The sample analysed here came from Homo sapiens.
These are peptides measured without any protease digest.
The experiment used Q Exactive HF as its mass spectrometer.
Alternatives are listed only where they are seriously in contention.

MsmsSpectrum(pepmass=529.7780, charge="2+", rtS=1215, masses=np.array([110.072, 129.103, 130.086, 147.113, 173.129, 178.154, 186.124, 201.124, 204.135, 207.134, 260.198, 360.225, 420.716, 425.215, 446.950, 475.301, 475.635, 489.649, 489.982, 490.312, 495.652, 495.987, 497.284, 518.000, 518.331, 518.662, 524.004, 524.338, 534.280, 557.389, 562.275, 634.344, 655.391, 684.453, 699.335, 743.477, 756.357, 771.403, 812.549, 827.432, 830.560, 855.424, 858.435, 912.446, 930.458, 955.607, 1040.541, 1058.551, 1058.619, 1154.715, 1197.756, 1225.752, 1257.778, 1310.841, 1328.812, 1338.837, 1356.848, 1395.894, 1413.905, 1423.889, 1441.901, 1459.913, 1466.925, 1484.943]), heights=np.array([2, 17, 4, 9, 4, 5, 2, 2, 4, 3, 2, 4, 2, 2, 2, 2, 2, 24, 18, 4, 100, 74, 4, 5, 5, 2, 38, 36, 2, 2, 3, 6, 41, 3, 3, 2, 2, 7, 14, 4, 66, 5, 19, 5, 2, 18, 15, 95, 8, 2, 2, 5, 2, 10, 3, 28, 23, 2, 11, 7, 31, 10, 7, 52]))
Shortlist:
1. SLSHHHGVGK [0.90]
Mods: none | Precursor error: -0.3 ppm | Matched intensity: 23% | Bonds covered: 8 of 9 | Measured neutral mass: 1057.541 Da | Residues whose order the peaks leave open: S1-L2
Assigned peaks:
110.072  immonium H
129.103  y(1)-H2O+
130.086  y(1)-NH3+
147.113  y(1)+
173.129  a(2)+
186.124  y(2)-H2O+
201.124  b(2)+
204.135  y(2)+
360.225  y(4)+
420.716  y(8)-H2O++
425.215  b(4)+
497.284  y(5)+
534.280  a(5)+
562.275  b(5)+
634.344  y(6)+
699.335  b(6)+
756.357  b(7)+
771.403  y(7)+
827.432  a(8)+
855.424  b(8)+
858.435  y(8)+
912.446  b(9)+
1058.551  precursor+